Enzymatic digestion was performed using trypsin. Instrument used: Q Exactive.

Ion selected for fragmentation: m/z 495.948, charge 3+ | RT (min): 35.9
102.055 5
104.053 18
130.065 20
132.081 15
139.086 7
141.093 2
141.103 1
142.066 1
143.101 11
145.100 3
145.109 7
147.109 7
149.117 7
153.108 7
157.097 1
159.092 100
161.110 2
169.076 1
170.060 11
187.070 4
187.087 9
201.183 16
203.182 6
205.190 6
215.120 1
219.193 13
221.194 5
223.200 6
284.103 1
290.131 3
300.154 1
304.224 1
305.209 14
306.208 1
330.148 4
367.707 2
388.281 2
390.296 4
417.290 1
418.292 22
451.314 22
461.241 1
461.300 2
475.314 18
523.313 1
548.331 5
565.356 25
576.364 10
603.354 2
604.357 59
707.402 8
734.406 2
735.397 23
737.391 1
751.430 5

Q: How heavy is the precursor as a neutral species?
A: Taking the proton mass 1.00728 off the m/z and then multiplying by 3 gives 1484.822 Da.

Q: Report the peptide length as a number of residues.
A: It contains 7 residues.

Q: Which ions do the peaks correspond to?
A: 451.31 y1; 565.36 y2; 751.43 y3; 418.29 b1; 475.31 b2; 604.36 b3; 735.40 b4; 548.33 y2-NH3; 734.41 y3-NH3; 367.71 y3-NH3^2; 390.30 a1; 576.36 a3; 707.40 a4; 187.07 GE internal; 102.06 imm. E; 104.05 imm. M; 159.09 imm. W; 305.21 cleaved tag

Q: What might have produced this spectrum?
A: [iTRAQ8plex]-LGEMWNK[iTRAQ8plex], almost certain, 99%

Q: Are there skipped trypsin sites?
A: No missed cleavages.

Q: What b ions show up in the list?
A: b1, b2, b3 and b4.

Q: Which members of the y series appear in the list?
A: y1, y2 and y3.